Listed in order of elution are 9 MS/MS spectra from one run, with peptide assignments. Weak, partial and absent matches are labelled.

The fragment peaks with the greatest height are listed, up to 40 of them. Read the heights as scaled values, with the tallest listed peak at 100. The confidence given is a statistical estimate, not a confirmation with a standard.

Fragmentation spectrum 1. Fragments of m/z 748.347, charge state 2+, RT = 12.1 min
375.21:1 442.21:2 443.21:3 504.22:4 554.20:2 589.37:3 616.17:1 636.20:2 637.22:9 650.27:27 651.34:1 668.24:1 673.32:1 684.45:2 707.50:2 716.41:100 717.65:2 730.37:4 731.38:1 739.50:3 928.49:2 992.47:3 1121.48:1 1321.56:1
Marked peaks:
y4: 504.22
b6: 992.47
y8(2+): 589.37
p-18(2+): 739.50
b9: 1321.56
b7: 1121.48
y3: 375.21
ID: (+42.01)-M(+15.99)ESNK(+229.16)DEAER, probability 0.90
Mods: acetylation on the N-terminus, oxidation on M1 and a TMT 6/10/11-plex tag on K5; Theoretical neutral mass: 1494.6823 Da; Bond coverage: 4 of 9; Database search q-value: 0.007; Source protein: DnaJ homolog subfamily B member 12 (DNAJB12, Q9NXW2)

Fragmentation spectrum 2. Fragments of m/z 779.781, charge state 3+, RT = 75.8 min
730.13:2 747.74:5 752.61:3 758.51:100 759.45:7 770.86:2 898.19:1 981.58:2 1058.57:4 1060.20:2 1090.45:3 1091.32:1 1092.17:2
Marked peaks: none made
ID: (+229.16)-AIESM(+15.99)EQQLSELK(+229.16)K(+229.16), probability 0.60

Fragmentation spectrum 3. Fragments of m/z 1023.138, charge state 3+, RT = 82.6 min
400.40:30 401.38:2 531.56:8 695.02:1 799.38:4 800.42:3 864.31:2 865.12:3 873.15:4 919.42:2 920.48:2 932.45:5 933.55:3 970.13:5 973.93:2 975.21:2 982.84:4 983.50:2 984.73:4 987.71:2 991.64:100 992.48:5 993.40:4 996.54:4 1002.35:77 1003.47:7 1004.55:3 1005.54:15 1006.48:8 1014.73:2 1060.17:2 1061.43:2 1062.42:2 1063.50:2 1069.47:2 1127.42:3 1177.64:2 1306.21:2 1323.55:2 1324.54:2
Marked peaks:
y6(2+): 400.40
y8(2+) or b7(2+): 531.56
b6: 932.45
y14(2+): 873.15
b6+i: 933.55
b9: 1323.55
ID: (+229.16)-EVEETDEM(+15.99)DQVELVDFDPNQERR, probability 0.90
Mods: a TMT 6/10/11-plex tag on the N-terminus and oxidation on M8; Theoretical neutral mass: 3066.3927 Da; Bond coverage: 3 of 22; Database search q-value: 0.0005; Source protein: DnaJ homolog subfamily A member 1 (DNAJA1, P31689)

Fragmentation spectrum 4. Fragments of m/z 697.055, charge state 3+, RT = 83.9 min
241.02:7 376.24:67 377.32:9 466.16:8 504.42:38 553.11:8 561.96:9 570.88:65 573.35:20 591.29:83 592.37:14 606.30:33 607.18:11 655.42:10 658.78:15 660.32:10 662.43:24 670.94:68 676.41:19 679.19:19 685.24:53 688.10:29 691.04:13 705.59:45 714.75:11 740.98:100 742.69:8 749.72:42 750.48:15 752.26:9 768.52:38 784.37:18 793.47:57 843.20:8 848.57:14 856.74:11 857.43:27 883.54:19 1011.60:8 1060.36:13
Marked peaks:
b12-18(2+): 740.98
y3: 591.29
b10(2+): 670.94
y1: 376.24
b8(2+): 570.88
b13(2+): 793.47
b11-18(2+): 705.59
b12(2+): 749.72
b5: 768.52
y2: 504.42
b9(2+): 606.30
b14(2+): 857.43
y4: 662.43
y3-18: 573.35
b6: 883.54
b13-18(2+): 784.37
y3+i: 592.37
b14-18(2+): 848.57
p-18(3+): 691.04
b11(2+): 714.75
b4: 655.42
y1+i: 377.32
b8-18(2+): 561.96
b7: 1011.60
ID: (+229.16)-AQLLLDQEAESASQK(+229.16), probability 0.99
Mods: a TMT 6/10/11-plex tag on the N-terminus and a TMT 6/10/11-plex tag on K15; Theoretical neutral mass: 2088.1468 Da; Bond coverage: 11 of 14; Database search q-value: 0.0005; Source protein: Rho GTPase-activating protein 29 (ARHGAP29, Q52LW3)

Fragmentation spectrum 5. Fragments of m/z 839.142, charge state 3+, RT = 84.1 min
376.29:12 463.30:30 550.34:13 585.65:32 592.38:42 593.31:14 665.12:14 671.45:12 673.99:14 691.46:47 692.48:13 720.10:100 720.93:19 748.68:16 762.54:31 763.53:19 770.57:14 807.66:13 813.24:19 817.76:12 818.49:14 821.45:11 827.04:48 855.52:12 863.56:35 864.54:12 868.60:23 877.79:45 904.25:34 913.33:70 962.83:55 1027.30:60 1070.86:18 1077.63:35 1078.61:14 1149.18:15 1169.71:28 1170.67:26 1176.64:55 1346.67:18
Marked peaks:
b12(2+): 720.10
b16(2+): 913.33
b18(2+): 1027.30
b17(2+): 962.83
b14(2+): 827.04
y4: 691.46
b15(2+): 877.79
y3: 592.38
y8: 1077.63
y6: 863.56
b16-18(2+): 904.25
b9(2+): 585.65
y5: 762.54
y2: 463.30
b9: 1169.71
b9+i: 1170.67
b15-18(2+): 868.60
y5+i: 763.53
b19(2+): 1070.86
y11: 1346.67
y11-18(2+): 665.12
b13(2+): 770.57
y8+i: 1078.61
y11(2+): 673.99
y3+i: 593.31
y4+i: 692.48
y1: 376.29
y6+i: 864.54
ID: (+229.16)-RAGLLTEQAPGDTLTAVESK(+229.16), probability 0.90
Mods: a TMT 6/10/11-plex tag on the N-terminus and a TMT 6/10/11-plex tag on K20; Theoretical neutral mass: 2514.4059 Da; Bond coverage: 9 of 19; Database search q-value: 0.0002; Source protein: Vacuolar protein sorting-associated protein 33B (VPS33B, Q9H267)

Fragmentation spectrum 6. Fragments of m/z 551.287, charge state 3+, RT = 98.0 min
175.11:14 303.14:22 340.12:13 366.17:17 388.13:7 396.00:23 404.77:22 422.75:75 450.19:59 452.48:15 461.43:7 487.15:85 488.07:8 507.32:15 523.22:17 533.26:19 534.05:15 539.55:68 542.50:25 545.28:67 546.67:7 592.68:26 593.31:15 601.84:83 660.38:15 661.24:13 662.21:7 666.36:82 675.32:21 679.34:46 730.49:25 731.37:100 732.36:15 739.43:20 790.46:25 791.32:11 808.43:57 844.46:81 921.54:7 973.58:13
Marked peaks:
b5: 731.37
b7(2+): 487.15
b9(2+): 601.84
b10-18(2+): 666.36
b6: 844.46
b6(2+): 422.75
y3: 450.19
y6: 808.43
y5: 679.34
b8-18(2+): 542.50
b11-18(2+): 730.49
y6(2+): 404.77
y2: 303.14
b10(2+): 675.32
b11(2+): 739.43
y4-18: 533.26
b5(2+): 366.17
b4: 660.38
b5+i: 732.36
y1: 175.11
y5(2+): 340.12
b7: 973.58
y7: 921.54
y7(2+): 461.43
ID: (+229.16)-DLSDAIEQTFQR, probability 0.99
Mods: a TMT 6/10/11-plex tag on the N-terminus; Theoretical neutral mass: 1650.8416 Da; Bond coverage: 7 of 11; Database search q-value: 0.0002; Source protein: Cell division cycle-associated protein 2 (CDCA2, Q69YH5)

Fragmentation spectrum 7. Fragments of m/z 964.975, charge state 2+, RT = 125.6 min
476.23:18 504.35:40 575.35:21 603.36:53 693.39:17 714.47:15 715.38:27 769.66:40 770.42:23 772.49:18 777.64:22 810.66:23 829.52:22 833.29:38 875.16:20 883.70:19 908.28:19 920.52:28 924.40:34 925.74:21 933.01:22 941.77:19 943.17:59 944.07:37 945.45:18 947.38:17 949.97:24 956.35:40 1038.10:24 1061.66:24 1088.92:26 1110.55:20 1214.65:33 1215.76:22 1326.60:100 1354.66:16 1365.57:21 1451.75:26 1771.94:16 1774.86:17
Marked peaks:
y10: 1326.60
b3: 603.36
b2: 504.35
p-18(2+): 956.35
a3: 575.35
b9: 1365.57
a2: 476.23
y5: 693.39
ID: (+229.16)-NC(+57.02)VPMEFEEYLLR, probability 0.90
Mods: a TMT 6/10/11-plex tag on the N-terminus and carbamidomethylation on C2; Theoretical neutral mass: 1927.9375 Da; Bond coverage: 4 of 12; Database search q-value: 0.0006; Source protein: Exportin-6 (XPO6, Q96QU8)

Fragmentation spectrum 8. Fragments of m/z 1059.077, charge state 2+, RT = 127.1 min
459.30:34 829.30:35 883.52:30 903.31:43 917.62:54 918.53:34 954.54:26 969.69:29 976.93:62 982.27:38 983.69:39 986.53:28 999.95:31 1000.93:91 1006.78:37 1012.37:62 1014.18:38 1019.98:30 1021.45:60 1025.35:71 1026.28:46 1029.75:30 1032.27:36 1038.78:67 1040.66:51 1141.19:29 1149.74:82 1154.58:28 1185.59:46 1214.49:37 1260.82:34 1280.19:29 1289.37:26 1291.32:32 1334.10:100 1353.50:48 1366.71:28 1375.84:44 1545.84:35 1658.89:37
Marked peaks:
y8: 1038.78
y9: 1185.59
y13: 1658.89
y12: 1545.84
b3: 459.30
b11-18: 1366.71
ID: (+229.16)-GGDINFVFTGFSVNGK(+229.16), probability 0.90
Mods: a TMT 6/10/11-plex tag on the N-terminus and a TMT 6/10/11-plex tag on K16; Theoretical neutral mass: 2116.1359 Da; Bond coverage: 4 of 15; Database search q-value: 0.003

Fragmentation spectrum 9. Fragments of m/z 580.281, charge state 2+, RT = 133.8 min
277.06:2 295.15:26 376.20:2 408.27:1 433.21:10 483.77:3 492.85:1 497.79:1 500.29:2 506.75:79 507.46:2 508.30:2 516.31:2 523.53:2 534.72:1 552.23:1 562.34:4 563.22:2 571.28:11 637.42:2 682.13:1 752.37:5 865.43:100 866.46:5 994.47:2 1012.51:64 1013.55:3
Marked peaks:
b5: 865.43
b6: 1012.51
y2: 295.15
p-18(2+): 571.28
b5+i: 866.46
b4: 752.37
b6+i: 1013.55
b6-18: 994.47
y2-18: 277.06
y3: 408.27
ID: (+229.16)-MFEDLFE, probability 0.99
Mods: a TMT 6/10/11-plex tag on the N-terminus; Theoretical neutral mass: 1158.5470 Da; Bond coverage: 3 of 6; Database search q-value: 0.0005; Source protein: General transcription factor IIE subunit 1 (GTF2E1, P29083)

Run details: Sample from Homo sapiens. Sample details: fraction: 2. The digest was prepared with trypsin. Which instrument and fragmentation? Orbitrap Fusion Lumos and CID. Low-resolution MS/MS; allow 0.5 m/z on fragment masses.